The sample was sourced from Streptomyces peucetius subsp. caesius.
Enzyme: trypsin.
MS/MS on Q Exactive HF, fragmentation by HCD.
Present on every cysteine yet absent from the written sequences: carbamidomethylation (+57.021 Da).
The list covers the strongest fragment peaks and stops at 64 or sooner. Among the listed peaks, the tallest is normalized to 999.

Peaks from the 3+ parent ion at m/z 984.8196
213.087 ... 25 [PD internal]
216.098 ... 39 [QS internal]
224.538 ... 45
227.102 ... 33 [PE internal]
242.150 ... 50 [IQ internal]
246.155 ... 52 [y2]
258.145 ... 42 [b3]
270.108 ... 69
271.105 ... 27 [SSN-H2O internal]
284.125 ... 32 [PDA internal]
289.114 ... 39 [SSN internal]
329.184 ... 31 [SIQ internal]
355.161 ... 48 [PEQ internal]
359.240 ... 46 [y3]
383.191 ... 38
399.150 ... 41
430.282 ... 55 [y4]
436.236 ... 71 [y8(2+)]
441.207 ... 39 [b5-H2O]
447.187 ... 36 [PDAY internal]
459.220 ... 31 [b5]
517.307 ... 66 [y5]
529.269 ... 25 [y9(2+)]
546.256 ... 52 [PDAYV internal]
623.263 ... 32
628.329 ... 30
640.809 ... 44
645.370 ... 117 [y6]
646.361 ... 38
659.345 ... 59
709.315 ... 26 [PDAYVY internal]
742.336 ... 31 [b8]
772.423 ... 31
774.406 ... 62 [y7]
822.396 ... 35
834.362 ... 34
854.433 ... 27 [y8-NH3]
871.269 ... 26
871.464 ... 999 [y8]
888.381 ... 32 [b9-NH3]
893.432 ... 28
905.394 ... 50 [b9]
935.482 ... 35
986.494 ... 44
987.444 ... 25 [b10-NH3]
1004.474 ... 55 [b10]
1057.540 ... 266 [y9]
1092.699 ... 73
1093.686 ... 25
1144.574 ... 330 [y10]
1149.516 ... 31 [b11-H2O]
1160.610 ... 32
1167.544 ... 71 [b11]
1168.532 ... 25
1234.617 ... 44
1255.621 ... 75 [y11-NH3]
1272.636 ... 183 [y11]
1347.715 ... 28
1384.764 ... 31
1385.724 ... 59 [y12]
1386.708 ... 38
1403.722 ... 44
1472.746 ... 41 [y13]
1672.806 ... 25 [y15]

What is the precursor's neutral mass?
Neutral mass: 2951.437 Da; formula: (m/z − 1.00728) × 3.

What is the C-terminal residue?
R = arginine.

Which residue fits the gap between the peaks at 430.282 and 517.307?
The spacing comes out at 87.025. That corresponds to serine (S), residue mass 87.032.

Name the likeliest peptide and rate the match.
AVSSNPDAYVYLAESIQSWPEQSALAR, probability 99%

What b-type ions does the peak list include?
b3, b5, b8, b9, b10 and b11.